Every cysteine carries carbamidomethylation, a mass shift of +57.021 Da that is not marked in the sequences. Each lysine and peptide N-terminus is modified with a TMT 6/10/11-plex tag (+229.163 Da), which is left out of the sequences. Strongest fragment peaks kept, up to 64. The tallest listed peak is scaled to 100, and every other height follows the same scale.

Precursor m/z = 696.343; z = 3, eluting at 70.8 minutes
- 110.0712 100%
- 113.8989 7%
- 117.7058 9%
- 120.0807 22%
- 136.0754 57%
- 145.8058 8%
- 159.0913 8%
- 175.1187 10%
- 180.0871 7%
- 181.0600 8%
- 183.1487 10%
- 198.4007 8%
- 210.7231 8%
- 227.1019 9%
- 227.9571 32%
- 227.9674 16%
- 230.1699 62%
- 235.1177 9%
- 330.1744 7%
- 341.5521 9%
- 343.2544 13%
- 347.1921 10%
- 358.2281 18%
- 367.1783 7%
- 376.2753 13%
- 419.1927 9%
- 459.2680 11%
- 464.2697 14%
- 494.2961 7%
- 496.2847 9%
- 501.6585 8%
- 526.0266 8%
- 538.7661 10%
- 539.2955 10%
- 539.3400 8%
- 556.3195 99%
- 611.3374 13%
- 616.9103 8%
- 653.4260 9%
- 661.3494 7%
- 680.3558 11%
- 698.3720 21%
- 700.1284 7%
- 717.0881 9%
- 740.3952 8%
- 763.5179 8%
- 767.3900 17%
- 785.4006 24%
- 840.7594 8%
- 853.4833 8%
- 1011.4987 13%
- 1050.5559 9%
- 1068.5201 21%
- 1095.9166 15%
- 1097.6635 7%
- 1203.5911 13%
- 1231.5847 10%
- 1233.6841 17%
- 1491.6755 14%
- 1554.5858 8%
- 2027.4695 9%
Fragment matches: 175.1187 = y1 +R, 459.2680 = y5, 556.3195 = y6 +P, 347.1921 = y7^2 +H, 538.7661 = y10^2 +GYY, 464.2697 = b2 +SF, 611.3374 = b3 +F, 698.3720 = b4 +S, 785.4006 = b5 +S, 1011.4987 = b7 +PE, 1068.5201 = b8 +G, 1231.5847 = b9 +Y, 539.2955 = y6-NH3, 680.3558 = b4-H2O, 767.3900 = b5-H2O, 1203.5911 = a9, 227.1019 = internal PE, 235.1177 = internal HP, 419.1927 = internal FSSP, 110.0712 = imm H, 120.0807 = imm F, 136.0754 = imm Y, 230.1699 = cleaved tag
Putative IDs:
* SFFSSPEGYYHPLGGGR 99%
Calculated mass: 2086.0111 Da; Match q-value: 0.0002; Taxon: Drosophila melanogaster

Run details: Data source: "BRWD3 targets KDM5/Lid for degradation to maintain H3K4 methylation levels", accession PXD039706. Sampled organism(s): Drosophila melanogaster. Proteins were digested with trypsin. Setup: Orbitrap Fusion, HCD.